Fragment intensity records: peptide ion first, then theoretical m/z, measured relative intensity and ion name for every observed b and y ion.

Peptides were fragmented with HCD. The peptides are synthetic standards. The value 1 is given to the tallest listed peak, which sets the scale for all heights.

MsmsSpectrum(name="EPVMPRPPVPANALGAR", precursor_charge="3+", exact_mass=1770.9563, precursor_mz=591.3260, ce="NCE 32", mz=[175.119,227.103,246.156,303.178,326.171,385.219,416.262,457.212,487.299,531.806,601.342,609.857,658.383,672.379,723.904,769.432,773.438,821.964,868.500,965.553,1003.539,1062.605], RelativeIntensity=[0.037,0.012,0.004,0.064,0.010,0.274,0.078,0.007,0.062,0.040,0.203,0.033,1.000,0.146,0.248,0.463,0.184,0.010,0.009,0.008,0.012,0.076], annotation=["y1","b2","y2","y3","b3","y8++","y4","b4","y5","y11++","y6","y12++","y13++","y7","y14++","y8","y15++","y16++","y9","y10","b9","y11"])

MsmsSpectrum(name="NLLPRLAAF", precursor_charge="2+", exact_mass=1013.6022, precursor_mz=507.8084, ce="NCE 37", mz=[166.086,228.134,337.703,341.218,394.245,577.346,674.398,707.456,778.493,787.482,849.531,900.567], RelativeIntensity=[0.129,0.224,0.007,0.120,0.003,0.037,1.000,0.011,0.029,0.440,0.029,0.019], annotation=["y1","b2","y6++","b3","y7++","y5","y6","b6","b7","y7","b8","y8"])

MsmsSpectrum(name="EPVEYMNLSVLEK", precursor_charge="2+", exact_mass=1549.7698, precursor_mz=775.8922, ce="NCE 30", mz=[147.113,227.103,276.155,326.171,389.239,455.214,467.257,488.308,548.789,575.340,618.277,662.844,688.424,711.371,749.317,802.467,933.507,976.444,1063.476,1096.571,1225.613,1324.682], RelativeIntensity=[0.130,0.071,0.204,0.091,0.385,0.070,0.015,0.179,0.015,0.388,0.038,0.012,0.217,0.099,0.009,0.640,1.000,0.011,0.015,0.780,0.373,0.146], annotation=["y1","b2","y2","b3","y3","b4","y8++","y4","y9++","y5","b5","y11++","y6","y12++","b6","y7","y8","b8","b9","y9","y10","y11"])

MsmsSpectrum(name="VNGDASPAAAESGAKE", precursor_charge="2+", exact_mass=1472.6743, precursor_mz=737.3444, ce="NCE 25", mz=[148.060,214.119,271.140,276.155,347.193,386.167,404.214,457.204,465.730,491.246,544.236,602.278,620.289,630.789,641.289,687.810,691.326,712.326,762.363,833.400,854.400,930.453,983.443,1017.485,1070.475,1088.522,1198.533,1203.549,1260.570,1374.613], RelativeIntensity=[0.025,0.226,0.061,0.068,0.010,0.110,0.051,0.071,0.066,0.121,0.111,0.008,0.085,0.046,0.011,0.112,0.139,0.023,0.084,0.039,0.020,1.000,0.027,0.379,0.014,0.158,0.026,0.060,0.251,0.016], annotation=["y1","b2","b3","y2","y3","b4","y4","b5","y10++","y5","b6","y13++","y6","y14++","b7","y15++","y7","b8","y8","y9","b10","y10","b11","y11","b12","y12","b14","y13","y14","y15"])

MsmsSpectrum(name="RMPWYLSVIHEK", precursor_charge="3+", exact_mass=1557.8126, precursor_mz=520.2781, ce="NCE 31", mz=[147.113,207.111,263.653,276.155,286.144,288.149,313.187,356.703,367.676,385.202,413.214,424.218,467.734,494.777,526.298,571.281,587.816,625.367,642.340,712.399,734.344,825.483,847.428,934.460,988.546,1033.529,1146.613], RelativeIntensity=[0.154,0.058,0.015,0.054,0.109,0.125,0.048,0.104,0.045,0.020,0.310,0.045,0.026,0.015,0.342,0.775,0.012,0.225,0.019,0.983,1.000,0.372,0.113,0.046,0.073,0.032,0.021], annotation=["y1","y3++","y4++","y2","b4++","b2","y5++","y6++","b5++","b3","y3","b6++","b7++","y8++","y4","b4","y9++","y5","b10++","y6","b5","y7","b6","b7","y8","b8","b9"])

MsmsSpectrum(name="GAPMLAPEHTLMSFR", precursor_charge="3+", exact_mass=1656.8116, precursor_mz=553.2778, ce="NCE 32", mz=[129.066,175.119,226.119,322.187,357.159,409.219,446.229,470.243,540.260,559.277,559.787,594.795,651.337,653.344,716.857,754.392,765.384,891.451,1020.493,1117.546,1118.566,1188.583,1301.667], RelativeIntensity=[0.046,0.036,0.060,0.012,0.019,0.060,0.236,0.019,0.177,1.000,0.451,0.521,0.341,0.227,0.308,0.316,0.062,0.114,0.062,0.228,0.112,0.053,0.014], annotation=["b2","y1","b3","y2","b4","y3","y7++","b5","y4","y9++","b11++","y10++","y11++","y5","y12++","y6","y13++","y7","y8","y9","b11","y10","y11"])

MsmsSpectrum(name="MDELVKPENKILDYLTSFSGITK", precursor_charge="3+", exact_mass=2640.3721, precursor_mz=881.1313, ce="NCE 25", mz=[147.113,247.075,248.160,376.117,418.266,489.201,505.298,588.270,592.803,649.345,652.366,705.887,716.365,739.398,763.400,793.445,840.446,844.932,850.467,901.474,942.460,951.998,953.530,963.515,995.514,1027.562,1056.503,1077.096,1116.594,1141.075,1184.598,1197.617,1231.620,1255.673,1344.705,1457.789], RelativeIntensity=[0.127,0.117,0.267,0.294,0.142,0.436,0.104,0.470,0.194,0.402,0.188,0.292,0.097,0.464,0.681,0.111,1.000,0.258,0.083,0.341,0.067,0.155,0.513,0.450,0.068,0.252,0.057,0.116,0.505,0.041,0.158,0.053,0.471,0.059,0.470,0.065], annotation=["y1","b2","y2","b3","y4","b4","y5","b5","b10++","b11++","y6","b12++","b6","y7","b13++","y14++","y8","b14++","y15++","b15++","b8","b16++","y9","y17++","b17++","y18++","b9","y19++","y10","b20++","b10","b21++","y11","y22++","y12","y13"])

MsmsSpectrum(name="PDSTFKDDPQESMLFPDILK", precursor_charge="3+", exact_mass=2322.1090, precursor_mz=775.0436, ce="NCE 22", mz=[147.113,213.087,260.197,300.119,373.281,401.167,453.696,488.780,502.222,532.296,548.235,566.251,585.361,596.818,630.773,674.289,676.330,709.373,732.429,739.809,766.887,791.357,796.351,845.513,869.885,906.384,961.982,975.925,976.554,1003.437,1012.506,1032.467,1056.022,1063.586,1089.009,1113.535,1131.495,1192.628,1260.538,1347.570], RelativeIntensity=[0.061,0.215,0.097,0.067,0.047,0.052,0.050,0.034,0.018,0.030,0.158,0.331,0.592,0.047,0.626,0.710,0.058,0.682,1.000,0.558,0.105,0.048,0.667,0.920,0.212,0.396,0.074,0.036,0.236,0.024,0.071,0.047,0.214,0.371,0.044,0.107,0.055,0.134,0.043,0.028], annotation=["y1","b2","y2","b3","y3","b4","b8++","y8++","b9++","y9++","b5","b10++","y5","y10++","b11++","b12++","b6","y12++","y6","b13++","y13++","b7","b14++","y7","b15++","b8","y16++","b17++","y8","b9","y17++","b18++","y18++","y9","b19++","y19++","b10","y10","b11","b12"])